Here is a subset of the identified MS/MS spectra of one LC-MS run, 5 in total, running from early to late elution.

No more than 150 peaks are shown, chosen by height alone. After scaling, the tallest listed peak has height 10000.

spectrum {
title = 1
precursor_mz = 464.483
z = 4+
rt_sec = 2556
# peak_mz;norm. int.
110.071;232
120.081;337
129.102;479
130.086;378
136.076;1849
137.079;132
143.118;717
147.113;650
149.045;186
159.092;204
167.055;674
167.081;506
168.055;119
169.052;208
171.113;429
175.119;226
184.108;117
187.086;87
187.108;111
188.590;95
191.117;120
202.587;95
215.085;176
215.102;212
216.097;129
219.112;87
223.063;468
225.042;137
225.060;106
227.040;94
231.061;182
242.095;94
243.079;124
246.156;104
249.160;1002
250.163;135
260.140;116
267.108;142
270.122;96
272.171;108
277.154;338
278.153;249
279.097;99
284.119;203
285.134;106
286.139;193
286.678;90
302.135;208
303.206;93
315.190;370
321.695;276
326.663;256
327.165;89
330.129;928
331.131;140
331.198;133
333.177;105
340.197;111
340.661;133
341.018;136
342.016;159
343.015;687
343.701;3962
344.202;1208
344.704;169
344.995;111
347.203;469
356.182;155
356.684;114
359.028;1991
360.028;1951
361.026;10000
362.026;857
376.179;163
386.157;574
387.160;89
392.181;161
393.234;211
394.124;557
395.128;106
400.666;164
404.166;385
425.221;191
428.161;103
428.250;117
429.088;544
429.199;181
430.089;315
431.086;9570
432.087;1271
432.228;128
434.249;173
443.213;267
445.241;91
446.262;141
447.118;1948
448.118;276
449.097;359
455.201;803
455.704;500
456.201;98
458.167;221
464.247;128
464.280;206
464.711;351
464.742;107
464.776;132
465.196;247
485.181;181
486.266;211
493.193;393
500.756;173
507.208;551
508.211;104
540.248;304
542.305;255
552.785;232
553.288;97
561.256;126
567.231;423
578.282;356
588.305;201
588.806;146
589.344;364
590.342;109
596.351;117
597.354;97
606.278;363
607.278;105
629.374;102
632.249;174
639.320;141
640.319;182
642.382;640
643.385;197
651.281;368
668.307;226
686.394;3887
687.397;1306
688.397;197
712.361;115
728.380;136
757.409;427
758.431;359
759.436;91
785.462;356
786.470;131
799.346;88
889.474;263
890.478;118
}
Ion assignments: {"147.113": "y1 +K", "278.153": "y2 +M", "432.228": "y4 +PG", "758.431": "y7 +GLR", "889.474": "y8 +M", "445.241": "y8++", "552.785": "y10++ +SQ", "588.305": "y11++ +A", "267.108": "b2 +HE", "404.166": "b3 +H", "202.587": "b3++", "567.231": "b4 +Y", "284.119": "b4++", "340.661": "b5++ +L", "376.179": "b6++ +A", "129.102": "y1-H2O", "130.086": "y1-NH3", "500.756": "y9-NH3++", "386.157": "b3-H2O", "110.071": "imm(H)", "136.076": "imm(Y)", "137.079": "imm(Y) M+1", "387.160": "b3-H2O M+1", "553.288": "y10++ M+1", "588.806": "y11++ M+1", "759.436": "y7 M+1", "890.478": "y8 M+1"}
Plausible peptides:
* HEHYLASQMGLRPGMK (highly likely, 90%)
PTMs: none; Matched intensity: 11%; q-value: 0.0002; Organism: Phaffia rhodozyma
Likely interfering peptide: QMQDFMK/2 at m/z 464.21, with y3 425.221, y4 540.248, y5 668.307, y6 799.346

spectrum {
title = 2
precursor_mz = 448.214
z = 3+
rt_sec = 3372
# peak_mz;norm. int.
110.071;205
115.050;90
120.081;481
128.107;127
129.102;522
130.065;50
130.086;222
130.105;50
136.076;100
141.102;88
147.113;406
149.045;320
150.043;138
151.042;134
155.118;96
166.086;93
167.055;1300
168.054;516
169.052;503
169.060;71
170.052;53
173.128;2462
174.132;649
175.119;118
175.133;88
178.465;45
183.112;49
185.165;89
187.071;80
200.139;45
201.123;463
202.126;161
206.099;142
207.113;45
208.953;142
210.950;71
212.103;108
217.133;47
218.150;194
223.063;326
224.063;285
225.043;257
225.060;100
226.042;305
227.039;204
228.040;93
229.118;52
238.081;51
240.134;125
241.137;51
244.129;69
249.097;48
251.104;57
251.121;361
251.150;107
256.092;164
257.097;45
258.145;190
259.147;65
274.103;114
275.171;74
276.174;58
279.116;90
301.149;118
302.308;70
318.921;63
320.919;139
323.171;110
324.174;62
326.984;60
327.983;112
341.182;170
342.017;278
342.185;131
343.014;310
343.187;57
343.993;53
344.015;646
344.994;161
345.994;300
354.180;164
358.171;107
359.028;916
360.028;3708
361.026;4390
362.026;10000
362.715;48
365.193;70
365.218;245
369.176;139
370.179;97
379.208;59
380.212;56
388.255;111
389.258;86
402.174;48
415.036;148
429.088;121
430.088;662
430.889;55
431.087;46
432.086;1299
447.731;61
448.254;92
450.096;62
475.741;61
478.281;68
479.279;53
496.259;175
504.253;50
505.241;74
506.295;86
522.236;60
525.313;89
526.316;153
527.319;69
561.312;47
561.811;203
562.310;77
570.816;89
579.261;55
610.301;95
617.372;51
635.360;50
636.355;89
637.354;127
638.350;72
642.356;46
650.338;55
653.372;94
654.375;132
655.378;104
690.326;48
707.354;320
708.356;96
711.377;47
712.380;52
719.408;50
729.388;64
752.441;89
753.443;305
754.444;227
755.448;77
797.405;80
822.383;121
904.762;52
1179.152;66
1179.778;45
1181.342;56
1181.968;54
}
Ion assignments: {"147.113": "y1 +K", "218.150": "y2 +A", "365.218": "y3 +F", "183.112": "y3++", "496.259": "y4 +M", "610.301": "y5 +N", "707.354": "y6 +P", "354.180": "y6++", "822.383": "y7 +D", "279.116": "b2 +MF", "129.102": "y1-H2O", "130.086": "y1-NH3", "200.139": "y2-H2O", "201.123": "y2-NH3", "690.326": "y6-NH3", "251.121": "a2", "120.081": "imm(F)", "130.105": "y1-H2O M+1", "202.126": "y2-NH3 M+1", "708.356": "y6 M+1"}
Plausible peptides:
* MFK(gg)DPNMFAK (highly likely, 90%)
PTMs: a diglycine remnant of ubiquitin on K3; Matched intensity: 10%; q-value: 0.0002; Organism: Phaffia rhodozyma

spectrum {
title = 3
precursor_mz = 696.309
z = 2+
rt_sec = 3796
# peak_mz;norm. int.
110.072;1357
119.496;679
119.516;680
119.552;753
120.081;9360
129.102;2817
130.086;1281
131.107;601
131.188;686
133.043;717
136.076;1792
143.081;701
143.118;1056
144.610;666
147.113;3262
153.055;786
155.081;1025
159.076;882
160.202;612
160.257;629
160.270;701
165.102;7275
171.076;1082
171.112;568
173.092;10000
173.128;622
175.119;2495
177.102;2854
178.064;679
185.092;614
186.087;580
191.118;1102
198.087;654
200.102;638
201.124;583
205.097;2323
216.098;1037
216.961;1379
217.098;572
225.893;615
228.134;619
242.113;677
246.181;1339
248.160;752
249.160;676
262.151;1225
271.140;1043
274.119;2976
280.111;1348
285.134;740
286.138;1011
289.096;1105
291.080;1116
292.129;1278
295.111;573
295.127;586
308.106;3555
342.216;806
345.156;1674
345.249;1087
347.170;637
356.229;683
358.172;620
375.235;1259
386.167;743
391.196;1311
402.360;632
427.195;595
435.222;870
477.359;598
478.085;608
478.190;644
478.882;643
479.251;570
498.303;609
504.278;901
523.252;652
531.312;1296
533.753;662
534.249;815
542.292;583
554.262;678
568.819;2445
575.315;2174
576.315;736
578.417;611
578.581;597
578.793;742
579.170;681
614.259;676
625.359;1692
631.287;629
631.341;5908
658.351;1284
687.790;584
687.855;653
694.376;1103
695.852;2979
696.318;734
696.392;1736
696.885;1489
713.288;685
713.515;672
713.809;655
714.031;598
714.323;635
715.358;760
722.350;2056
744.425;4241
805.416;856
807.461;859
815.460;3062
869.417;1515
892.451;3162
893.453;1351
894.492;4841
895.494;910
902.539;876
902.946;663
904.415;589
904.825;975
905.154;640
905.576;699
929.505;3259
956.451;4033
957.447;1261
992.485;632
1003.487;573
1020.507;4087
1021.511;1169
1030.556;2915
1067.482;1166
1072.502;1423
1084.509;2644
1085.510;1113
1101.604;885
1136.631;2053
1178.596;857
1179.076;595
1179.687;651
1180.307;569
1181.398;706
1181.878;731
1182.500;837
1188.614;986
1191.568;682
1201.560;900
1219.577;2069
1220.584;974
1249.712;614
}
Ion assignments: {"175.119": "y1 +R", "262.151": "y2 +S", "375.235": "y3 +L", "504.278": "y4 +E", "575.315": "y5 +A", "722.350": "y6 +M(ox)", "869.417": "y7 +F", "956.451": "y8 +S", "1084.509": "y9 +Q", "308.106": "b2 +FC(cam)", "658.351": "y6-CH4SO", "805.416": "y7-CH4SO", "892.451": "y8-CH4SO", "1020.507": "y9-CH4SO", "1067.482": "y9-NH3", "533.753": "y9-H2O++", "534.249": "y9-NH3++", "614.259": "y10-NH3++", "280.111": "a2", "687.790": "parent-NH3++", "120.081": "imm(F)", "133.043": "imm(C(cam))", "576.315": "y5 M+1", "893.453": "y8-CH4SO M+1", "957.447": "y8 M+1", "1021.511": "y9-CH4SO M+1", "1085.510": "y9 M+1"}
Plausible peptides:
* FC(cam)QSFM(ox)AELSR (almost certain, 99%)
PTMs: carbamidomethylation on C2 and oxidation on M6; Matched intensity: 26%; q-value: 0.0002; Organism: Phaffia rhodozyma
Likely interfering peptide: GFSATNAIGNDVVK/2 at m/z 696.86, with y1 147.113, b2 205.097, y2 246.181, b3 292.129, y3 345.249, y6 631.341, y7 744.425, y8 815.460, y9 929.505, y10 1030.556

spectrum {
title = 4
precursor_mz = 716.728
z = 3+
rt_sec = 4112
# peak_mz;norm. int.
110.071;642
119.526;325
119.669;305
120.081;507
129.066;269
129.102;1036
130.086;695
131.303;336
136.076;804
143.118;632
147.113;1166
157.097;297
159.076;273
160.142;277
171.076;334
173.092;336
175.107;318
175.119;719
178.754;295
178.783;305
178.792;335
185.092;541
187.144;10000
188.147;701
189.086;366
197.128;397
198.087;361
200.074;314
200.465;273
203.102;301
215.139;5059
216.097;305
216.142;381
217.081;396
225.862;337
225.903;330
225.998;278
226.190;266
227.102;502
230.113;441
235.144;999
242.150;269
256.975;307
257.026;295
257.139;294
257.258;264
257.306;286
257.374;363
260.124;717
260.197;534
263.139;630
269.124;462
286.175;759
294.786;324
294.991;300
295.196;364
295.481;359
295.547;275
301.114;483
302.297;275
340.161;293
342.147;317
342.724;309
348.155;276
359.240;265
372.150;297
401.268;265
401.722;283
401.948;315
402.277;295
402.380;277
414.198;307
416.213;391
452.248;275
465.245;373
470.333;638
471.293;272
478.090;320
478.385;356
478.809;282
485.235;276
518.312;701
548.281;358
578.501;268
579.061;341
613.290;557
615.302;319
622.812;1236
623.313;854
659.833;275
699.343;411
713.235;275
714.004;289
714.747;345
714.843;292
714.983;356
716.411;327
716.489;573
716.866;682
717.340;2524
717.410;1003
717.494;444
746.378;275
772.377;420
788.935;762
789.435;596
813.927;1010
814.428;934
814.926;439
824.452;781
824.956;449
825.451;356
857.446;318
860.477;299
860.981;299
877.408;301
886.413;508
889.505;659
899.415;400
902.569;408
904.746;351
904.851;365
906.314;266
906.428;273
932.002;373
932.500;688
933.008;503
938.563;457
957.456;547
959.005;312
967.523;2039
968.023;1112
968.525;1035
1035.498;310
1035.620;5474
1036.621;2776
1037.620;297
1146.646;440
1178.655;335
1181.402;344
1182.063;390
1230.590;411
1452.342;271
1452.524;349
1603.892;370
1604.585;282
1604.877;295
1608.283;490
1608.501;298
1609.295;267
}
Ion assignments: {"147.113": "y1 +K", "260.197": "y2 +L", "187.144": "y3++ +L", "470.333": "y4 +P", "938.563": "y8", "1035.620": "y9 +P", "518.312": "y9++", "788.935": "y14++", "824.452": "y15++ +A", "932.002": "y18++ +GSA", "967.523": "y19++ +A", "215.139": "b2 +TL", "286.175": "b3 +A", "129.102": "y1-H2O", "130.086": "y1-NH3", "1146.646": "y10-NH3", "959.005": "y19-NH3++", "197.128": "b2-H2O", "129.066": "int(AG)", "159.076": "int(SA)", "198.087": "int(AGS-H2O)", "216.097": "int(AGS)", "227.102": "int(PE)", "230.113": "int(SAA)", "242.150": "int(QL)", "301.114": "int(GDQ)", "372.150": "int(AGDQ)", "414.198": "int(GDQL)", "452.248": "int(PPEK)", "485.235": "int(DQLQ)", "216.142": "b2 M+1", "789.435": "y14++ M+1", "824.956": "y15++ M+1", "825.451": "y15++ M+2", "932.500": "y18++ M+1", "933.008": "y18++ M+2", "968.023": "y19++ M+1", "968.525": "y19++ M+2", "1036.621": "y9 M+1", "1037.620": "y9 M+2"}
Plausible peptides:
* TLAGSAAGDQLQPPEKNPLLK (almost certain, 99%)
PTMs: none; Matched intensity: 49%; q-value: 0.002; Organism: Phaffia rhodozyma

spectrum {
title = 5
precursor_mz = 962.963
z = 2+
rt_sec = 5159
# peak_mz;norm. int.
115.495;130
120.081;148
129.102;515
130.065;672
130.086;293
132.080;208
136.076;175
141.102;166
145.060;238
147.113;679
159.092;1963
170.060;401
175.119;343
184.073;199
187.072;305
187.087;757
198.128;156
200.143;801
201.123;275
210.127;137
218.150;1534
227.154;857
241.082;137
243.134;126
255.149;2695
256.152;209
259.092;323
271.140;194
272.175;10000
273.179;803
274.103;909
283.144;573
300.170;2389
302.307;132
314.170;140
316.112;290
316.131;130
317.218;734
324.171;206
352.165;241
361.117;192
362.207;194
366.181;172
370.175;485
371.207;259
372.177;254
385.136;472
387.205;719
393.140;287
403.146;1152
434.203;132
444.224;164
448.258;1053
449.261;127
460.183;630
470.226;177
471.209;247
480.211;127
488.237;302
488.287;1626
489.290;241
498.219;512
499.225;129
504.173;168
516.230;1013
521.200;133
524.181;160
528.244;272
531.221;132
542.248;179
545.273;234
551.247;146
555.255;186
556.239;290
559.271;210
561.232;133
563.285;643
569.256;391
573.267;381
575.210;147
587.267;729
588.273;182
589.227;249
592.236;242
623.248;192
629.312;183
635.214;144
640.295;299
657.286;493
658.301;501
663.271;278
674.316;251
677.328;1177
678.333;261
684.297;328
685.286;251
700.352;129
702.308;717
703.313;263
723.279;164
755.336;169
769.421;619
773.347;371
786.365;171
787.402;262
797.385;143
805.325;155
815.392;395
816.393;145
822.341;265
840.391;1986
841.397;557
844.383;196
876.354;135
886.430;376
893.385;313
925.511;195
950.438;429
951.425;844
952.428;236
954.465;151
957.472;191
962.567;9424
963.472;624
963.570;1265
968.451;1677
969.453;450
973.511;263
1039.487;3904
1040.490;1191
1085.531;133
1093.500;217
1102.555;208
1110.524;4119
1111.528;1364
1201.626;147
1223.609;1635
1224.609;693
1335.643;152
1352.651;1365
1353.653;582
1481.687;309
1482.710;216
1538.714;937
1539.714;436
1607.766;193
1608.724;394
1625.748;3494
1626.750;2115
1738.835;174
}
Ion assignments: {"147.113": "y1 +K", "218.150": "y2 +A", "317.218": "y3 +V", "448.258": "y4 +M", "563.285": "y5 +D", "677.328": "y6 +N", "840.391": "y7 +Y", "968.451": "y8 +Q", "1039.487": "y9 +A", "1110.524": "y10 +A", "1223.609": "y11 +L", "1352.651": "y12 +E", "1481.687": "y13 +E", "1538.714": "y14 +G", "1625.748": "y15 +S", "1738.835": "y16 +I", "300.170": "b2 +WI", "387.205": "b3 +S", "444.224": "b4 +G", "573.267": "b5 +E", "702.308": "b6 +E", "815.392": "b7 +L", "886.430": "b8 +A", "957.472": "b9 +A", "1085.531": "b10 +Q", "129.102": "y1-H2O", "130.086": "y1-NH3", "201.123": "y2-NH3", "545.273": "y5-H2O", "950.438": "y8-H2O", "951.425": "y8-NH3", "1093.500": "y10-NH3", "555.255": "b5-H2O", "684.297": "b6-H2O", "797.385": "b7-H2O", "272.175": "a2", "674.316": "a6", "787.402": "a7", "145.060": "int(SG)", "187.072": "int(GE)", "241.082": "int(EE-H2O)", "243.134": "int(EL)", "259.092": "int(EE)", "271.140": "int(AAQ)", "274.103": "int(SGE)", "314.170": "int(ELA)", "316.112": "int(GEE)", "361.117": "int(NDM)", "372.177": "int(EEL)", "393.140": "int(YND)", "403.146": "int(SGEE)", "434.203": "int(AAQY)", "460.183": "int(NDMV)", "521.200": "int(QYND)", "524.181": "int(YNDM)", "136.076": "imm(Y)", "159.092": "imm(W)", "273.179": "a2 M+1", "449.261": "y4 M+1", "678.333": "y6 M+1", "703.313": "b6 M+1", "816.393": "b7 M+1", "841.397": "y7 M+1", "952.428": "y8-NH3 M+1", "969.453": "y8 M+1", "1040.490": "y9 M+1", "1111.528": "y10 M+1", "1224.609": "y11 M+1", "1353.653": "y12 M+1", "1539.714": "y14 M+1", "1626.750": "y15 M+1"}
Plausible peptides:
* WISGEELAAQYNDMVAK (almost certain, 99%)
PTMs: none; Matched intensity: 63%; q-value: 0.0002; Organism: Phaffia rhodozyma

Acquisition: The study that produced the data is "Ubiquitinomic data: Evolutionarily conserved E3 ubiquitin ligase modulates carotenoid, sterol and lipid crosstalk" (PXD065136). Taxon: Phaffia rhodozyma. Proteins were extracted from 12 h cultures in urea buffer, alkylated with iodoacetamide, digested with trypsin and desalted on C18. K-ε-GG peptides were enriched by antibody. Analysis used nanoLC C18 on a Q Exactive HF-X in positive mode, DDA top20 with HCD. Sample conditions: strain: CBS 6938; genotype: wild type; material: cells; time: 12 h culture; extract: K-ε-GG ubiquitin remnant peptide enrichment. Digestion enzyme: trypsin. Instrument: Q Exactive HF-X; fragmentation: HCD.